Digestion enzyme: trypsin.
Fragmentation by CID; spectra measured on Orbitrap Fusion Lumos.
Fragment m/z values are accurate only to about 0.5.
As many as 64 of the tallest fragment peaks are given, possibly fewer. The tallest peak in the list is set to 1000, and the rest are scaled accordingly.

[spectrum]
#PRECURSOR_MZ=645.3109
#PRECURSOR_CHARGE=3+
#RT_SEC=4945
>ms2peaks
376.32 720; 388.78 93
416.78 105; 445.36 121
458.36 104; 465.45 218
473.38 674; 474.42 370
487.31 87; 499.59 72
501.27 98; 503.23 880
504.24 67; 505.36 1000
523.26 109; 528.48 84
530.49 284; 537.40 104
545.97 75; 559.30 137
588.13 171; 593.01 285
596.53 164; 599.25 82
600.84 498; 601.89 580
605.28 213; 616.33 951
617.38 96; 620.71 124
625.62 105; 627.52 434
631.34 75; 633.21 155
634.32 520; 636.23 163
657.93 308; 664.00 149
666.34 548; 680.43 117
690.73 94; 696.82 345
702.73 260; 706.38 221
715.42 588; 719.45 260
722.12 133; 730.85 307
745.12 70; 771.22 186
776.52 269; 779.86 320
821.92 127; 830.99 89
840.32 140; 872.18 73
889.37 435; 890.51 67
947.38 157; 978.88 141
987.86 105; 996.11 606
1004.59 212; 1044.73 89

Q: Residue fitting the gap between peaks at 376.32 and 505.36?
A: Here the gap is 129.04, a match for glutamate (E) with its residue mass of 129.04.

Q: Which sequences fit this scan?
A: [TMT6plex]-DLFNGLDS[Phospho]EEEK[TMT6plex], probability 0.99

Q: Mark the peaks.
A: 376.32 = y1 | 445.36 = b6++ | 458.36 = b2 | 487.31 = y2-H2O | 503.23 = b7++ | 505.36 = y2 | 523.26 = y6++ | 537.40 = b8-H3PO4++ | 559.30 = y8-H3PO4++ | 601.89 = b9-H3PO4++ | 634.32 = y3 | 666.34 = b10-H3PO4++ | 706.38 = b10-H2O++ | 715.42 = b10++ | 719.45 = b4 | 730.85 = b11-H3PO4++ | 776.52 = b5 | 779.86 = b11++ | 1004.59 = b7

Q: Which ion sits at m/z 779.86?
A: The m/z 779.86 peak is b11++, meaning the first 11 residues (DLFNGLDSEEE), charge 2+.